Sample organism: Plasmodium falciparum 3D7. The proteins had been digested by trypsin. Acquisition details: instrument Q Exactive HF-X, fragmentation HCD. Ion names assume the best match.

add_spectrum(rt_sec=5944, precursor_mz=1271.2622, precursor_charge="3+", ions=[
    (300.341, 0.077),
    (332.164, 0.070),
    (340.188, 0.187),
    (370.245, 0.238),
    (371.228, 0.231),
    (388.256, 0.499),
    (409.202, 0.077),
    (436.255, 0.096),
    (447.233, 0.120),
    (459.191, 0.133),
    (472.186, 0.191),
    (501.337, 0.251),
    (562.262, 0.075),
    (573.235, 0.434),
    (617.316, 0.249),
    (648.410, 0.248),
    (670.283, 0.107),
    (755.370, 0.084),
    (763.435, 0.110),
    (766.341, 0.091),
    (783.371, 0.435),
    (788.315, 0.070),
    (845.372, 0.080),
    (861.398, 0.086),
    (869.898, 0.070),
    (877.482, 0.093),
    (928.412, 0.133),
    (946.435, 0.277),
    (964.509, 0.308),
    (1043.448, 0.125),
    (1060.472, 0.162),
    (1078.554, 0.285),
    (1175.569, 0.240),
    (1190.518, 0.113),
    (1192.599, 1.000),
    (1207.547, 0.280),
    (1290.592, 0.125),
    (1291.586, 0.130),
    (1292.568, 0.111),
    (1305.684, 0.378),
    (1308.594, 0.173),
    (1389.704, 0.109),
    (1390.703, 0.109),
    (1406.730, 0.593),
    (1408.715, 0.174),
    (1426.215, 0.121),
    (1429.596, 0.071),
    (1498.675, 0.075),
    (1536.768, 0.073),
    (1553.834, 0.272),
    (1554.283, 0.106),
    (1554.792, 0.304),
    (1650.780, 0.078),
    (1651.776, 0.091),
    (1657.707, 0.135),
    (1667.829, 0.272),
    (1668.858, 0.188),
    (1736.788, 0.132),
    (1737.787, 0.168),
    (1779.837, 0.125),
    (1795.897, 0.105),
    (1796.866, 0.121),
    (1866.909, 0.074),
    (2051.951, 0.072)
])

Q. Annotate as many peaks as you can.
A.
370.25 y3-18
371.23 y3-17
388.26 y3
459.19 b4
472.19 internal PMEN
501.34 y4
573.24 b5
648.41 y5
670.28 b6
763.44 y6
766.34 b7-17
783.37 b7
877.48 y7
946.44 b8
964.51 y8
1043.45 b9-17
1060.47 b9
1078.55 y9
1175.57 y10-17
1190.52 b10-17
1192.60 y10
1207.55 b10
1290.59 b11-18
1291.59 b11-18 isotope
1305.68 y11
1308.59 b11
1389.70 y12-17
1390.70 y12-17 isotope
1406.73 y12
1536.77 y13-17
1657.71 b14
1667.83 y14
1795.90 y15

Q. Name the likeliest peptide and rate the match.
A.
1. TPMENPIYNFTSFDSNSAQNFTINNSNDFIQIK - 0.99

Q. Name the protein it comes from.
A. acetate--CoA ligase (PF3D7_0627800, C6KTB4), residues 267 to 299.

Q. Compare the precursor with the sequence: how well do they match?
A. The calculated m/z comes out at 1271.2563, for an error of +4.6 ppm.